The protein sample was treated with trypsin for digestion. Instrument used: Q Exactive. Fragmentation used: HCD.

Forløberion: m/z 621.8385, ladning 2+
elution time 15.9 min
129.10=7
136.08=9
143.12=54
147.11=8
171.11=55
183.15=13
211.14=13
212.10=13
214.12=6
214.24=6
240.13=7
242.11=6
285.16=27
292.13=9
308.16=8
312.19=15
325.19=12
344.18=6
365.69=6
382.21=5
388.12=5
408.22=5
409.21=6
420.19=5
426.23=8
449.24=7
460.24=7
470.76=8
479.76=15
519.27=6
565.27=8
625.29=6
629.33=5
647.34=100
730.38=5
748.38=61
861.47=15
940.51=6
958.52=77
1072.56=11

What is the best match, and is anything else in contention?
AVNPLTPTSQSK
Est. probability: 0.99
Lower-ranked matches: none

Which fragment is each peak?
129.10: y1-H2O, 143.12: a2, 147.11: y1, 171.11: b2, 183.15: int(PL-CO), 211.14: int(PL), 212.10: int(NP), 214.12: int(VN), 285.16: b3, 312.19: int(PLT), 325.19: int(NPL), 365.69: y7-H2O(2+), 382.21: b4, 426.23: int(NPLT), 449.24: y4, 470.76: y9-H2O(2+), 479.76: y9(2+), 629.33: y6-H2O, 647.34: y6, 730.38: y7-H2O, 748.38: y7, 861.47: y8, 940.51: y9-H2O, 958.52: y9, 1072.56: y10

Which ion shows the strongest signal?
mz=647.34; ion=y6; description=the last 6 residues (PTSQSK), charge 1+